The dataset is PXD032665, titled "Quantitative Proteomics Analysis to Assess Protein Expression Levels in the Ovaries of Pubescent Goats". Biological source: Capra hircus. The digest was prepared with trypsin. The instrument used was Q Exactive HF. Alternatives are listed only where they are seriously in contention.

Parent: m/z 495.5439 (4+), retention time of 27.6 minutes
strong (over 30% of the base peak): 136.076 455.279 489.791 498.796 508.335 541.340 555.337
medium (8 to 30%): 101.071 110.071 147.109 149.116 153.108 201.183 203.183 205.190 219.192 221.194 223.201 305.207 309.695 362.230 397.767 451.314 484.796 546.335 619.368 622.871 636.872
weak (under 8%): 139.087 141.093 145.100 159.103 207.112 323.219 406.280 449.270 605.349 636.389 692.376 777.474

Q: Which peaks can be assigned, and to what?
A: 451.314: y1, 508.335: y2, 636.389: y3, 362.230: b1, 397.767: b2++, 455.279: b3++, 498.796: b4++, 555.337: b5++, 636.872: b6++, 619.368: y3-NH3, 489.791: b4-H2O++, 546.335: b5-H2O++, 101.071: Q immonium, 136.076: Y immonium, 305.207: tag ion

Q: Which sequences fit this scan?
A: [iTRAQ8plex]-GK[iTRAQ8plex]DSLYAQGK[iTRAQ8plex], probability 0.99

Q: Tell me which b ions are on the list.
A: b1, b2, b3, b4, b5 and b6.

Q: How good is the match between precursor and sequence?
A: Computed m/z 495.5477, giving -7.6 ppm error.

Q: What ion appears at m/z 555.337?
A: Ion: b5++. m/z: 555.337. Corresponds to the first 5 residues (GKDSL), charge 2+.

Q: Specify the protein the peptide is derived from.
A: Ribosomal protein L36a (RPL36A, A0A452G2I2), residues 65 to 74 (other genes whose proteins hold it: 1).